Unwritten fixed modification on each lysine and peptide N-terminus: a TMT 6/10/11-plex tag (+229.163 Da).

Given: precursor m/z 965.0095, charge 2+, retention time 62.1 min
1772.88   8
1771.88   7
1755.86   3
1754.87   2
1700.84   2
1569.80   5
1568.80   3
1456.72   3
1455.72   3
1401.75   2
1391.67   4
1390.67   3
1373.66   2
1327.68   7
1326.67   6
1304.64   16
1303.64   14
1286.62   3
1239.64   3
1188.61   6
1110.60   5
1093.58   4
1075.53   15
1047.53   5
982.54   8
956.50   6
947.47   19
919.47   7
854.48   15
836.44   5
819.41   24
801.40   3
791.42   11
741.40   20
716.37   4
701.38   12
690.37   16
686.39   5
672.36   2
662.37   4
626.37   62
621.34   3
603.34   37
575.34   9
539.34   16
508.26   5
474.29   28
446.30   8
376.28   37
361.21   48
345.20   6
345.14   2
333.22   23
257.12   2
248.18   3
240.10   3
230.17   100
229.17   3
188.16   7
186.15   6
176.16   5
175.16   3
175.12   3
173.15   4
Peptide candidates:
1) MLESEQQLDSYK, 0.99
Modified residues: only the fixed ones
Chemical formula: C78[13C]8H139N17[15N]2O28S
Precursor error: +4.0 ppm
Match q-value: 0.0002
Protein's organism: Drosophila melanogaster
Precursor neutral mass: 1928.004 Da
Ions assigned: 230.17 (whole tag) | 257.12 (int. QQ) | 333.22 (a1+) | 345.14 (int. SEQ) | 361.21 (b1+) | 376.28 (y1+) | 446.30 (a2+) | 474.29 (b2+) | 539.34 (y2+) | 575.34 (a3+) | 603.34 (b3+) | 626.37 (y3+) | 662.37 (a4+) | 672.36 (b4-H2O+) | 690.37 (b4+) | 741.40 (y4+) | 791.42 (a5+) | 801.40 (b5-H2O+) | 819.41 (b5+) | 854.48 (y5+) | 919.47 (a6+) | 947.47 (b6+) | 956.50 (precursor-NH3++) | 982.54 (y6+) | 1047.53 (a7+) | 1075.53 (b7+) | 1093.58 (y7-NH3+) | 1110.60 (y7+) | 1188.61 (b8+) | 1239.64 (y8+) | 1286.62 (b9-NH3+) | 1303.64 (b9+) | 1304.64 (b9+ 13C) | 1326.67 (y9+) | 1327.68 (y9+ 13C) | 1390.67 (b10+) | 1391.67 (b10+ 13C) | 1455.72 (y10+) | 1456.72 (y10+ 13C) | 1568.80 (y11+)

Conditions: Sample from Drosophila melanogaster. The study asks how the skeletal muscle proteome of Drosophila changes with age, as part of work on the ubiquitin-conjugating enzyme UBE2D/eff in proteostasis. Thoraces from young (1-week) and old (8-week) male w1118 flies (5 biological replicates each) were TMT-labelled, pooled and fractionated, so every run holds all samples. Experimental condition: run type: fraction series; strain: w1118; material: thorax (skeletal muscle), male; mixed conditions: age 1 week and 8 weeks; fraction: 11. The digesting enzyme was trypsin. The mass spectrometer used was Orbitrap Fusion, with HCD as the fragmentation method.